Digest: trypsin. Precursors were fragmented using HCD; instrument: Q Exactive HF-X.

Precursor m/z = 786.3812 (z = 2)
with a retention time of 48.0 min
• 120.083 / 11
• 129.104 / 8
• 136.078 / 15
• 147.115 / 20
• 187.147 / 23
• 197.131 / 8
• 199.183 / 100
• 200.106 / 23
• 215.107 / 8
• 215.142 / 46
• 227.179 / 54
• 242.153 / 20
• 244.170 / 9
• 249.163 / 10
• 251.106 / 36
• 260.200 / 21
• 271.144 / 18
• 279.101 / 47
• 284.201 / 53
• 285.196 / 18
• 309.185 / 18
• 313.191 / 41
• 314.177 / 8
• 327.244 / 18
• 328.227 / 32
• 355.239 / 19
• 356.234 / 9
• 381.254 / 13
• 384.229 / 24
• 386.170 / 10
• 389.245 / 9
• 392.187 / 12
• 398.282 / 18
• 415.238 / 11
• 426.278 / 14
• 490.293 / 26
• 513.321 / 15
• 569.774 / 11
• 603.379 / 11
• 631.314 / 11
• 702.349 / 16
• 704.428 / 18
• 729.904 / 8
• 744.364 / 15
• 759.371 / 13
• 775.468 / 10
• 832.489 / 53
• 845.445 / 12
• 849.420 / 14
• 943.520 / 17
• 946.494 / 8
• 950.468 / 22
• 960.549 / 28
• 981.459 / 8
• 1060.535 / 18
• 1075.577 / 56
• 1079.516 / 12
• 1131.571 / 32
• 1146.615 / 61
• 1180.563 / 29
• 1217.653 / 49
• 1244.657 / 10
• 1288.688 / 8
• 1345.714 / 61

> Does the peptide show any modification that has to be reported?
No, nothing to report.

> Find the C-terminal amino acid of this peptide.
Lysine, written K.

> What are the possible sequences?
DYITETFATDGNPK
Confidence: 90%

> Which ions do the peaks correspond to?
120.083 immonium F; 129.104 y1-H2O; 136.078 immonium Y; 147.115 y1; 244.170 y2; 251.106 a2; 279.101 b2; 392.187 b3; 415.238 y4; 631.314 y6; 702.349 y7; 849.420 y8; 950.468 y9; 1079.516 y10; 1180.563 y11
Probably mixed in: ILGAAADQGATLTEIK, 2+, precursor 786.45. Ions: 227.179 b2; 260.200 y2; 284.201 b3; 355.239 b4; 389.245 y3; 426.278 b5; 490.293 y4; 603.379 y5; 704.428 y6; 775.468 y7; 832.489 y8; 960.549 y9; 1075.577 y10; 1146.615 y11; 1217.653 y12; 1288.688 y13; 1345.714 y14